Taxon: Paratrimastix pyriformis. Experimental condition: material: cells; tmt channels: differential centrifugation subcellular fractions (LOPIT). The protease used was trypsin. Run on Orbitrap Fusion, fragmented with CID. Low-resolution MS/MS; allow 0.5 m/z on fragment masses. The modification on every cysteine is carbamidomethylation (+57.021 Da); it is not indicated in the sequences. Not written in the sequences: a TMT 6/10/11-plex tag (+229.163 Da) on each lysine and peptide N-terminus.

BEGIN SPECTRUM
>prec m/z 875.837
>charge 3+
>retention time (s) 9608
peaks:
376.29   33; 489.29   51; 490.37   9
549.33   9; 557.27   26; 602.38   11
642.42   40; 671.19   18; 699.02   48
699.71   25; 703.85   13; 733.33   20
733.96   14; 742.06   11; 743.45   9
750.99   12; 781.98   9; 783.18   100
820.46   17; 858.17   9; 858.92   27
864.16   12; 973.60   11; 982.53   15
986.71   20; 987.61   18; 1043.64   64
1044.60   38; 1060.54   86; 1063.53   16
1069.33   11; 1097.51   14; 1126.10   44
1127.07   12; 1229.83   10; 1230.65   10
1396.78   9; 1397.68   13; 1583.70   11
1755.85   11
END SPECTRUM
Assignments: {"376.29": "y(1)", "489.29": "y(2)", "490.37": "y(2) isotope", "549.33": "b(8)²⁺", "557.27": "b(3)", "602.38": "y(3)", "642.42": "b(9)²⁺", "699.02": "b(10)²⁺", "733.33": "b(11)-H2O²⁺", "783.18": "b(12)-H2O²⁺", "820.46": "b(13)²⁺", "982.53": "b(7)", "986.71": "y(7) or y(16)²⁺", "1043.64": "y(8)", "1044.60": "y(8) isotope", "1069.33": "b(18)²⁺", "1097.51": "b(8)", "1126.10": "b(19)²⁺", "1229.83": "y(10)", "1396.78": "b(10)"}
Sequence: EVVPQSIDWLSVGDPATIIK [0.99]
PTMs: only the fixed ones
Chemical formula: C115[13C]8H199N25[15N]2O35
Monoisotopic mass: 2624.4831 Da
Explained intensity: 63%
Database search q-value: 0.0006
Source protein: Transmembrane 9 superfamily member (PAPYR_7008, A0ABQ8UI02)
Protein's organism: Paratrimastix pyriformis
Residues the ladder does not order: E1-V3, P4-I7, S11-V12, D14-T17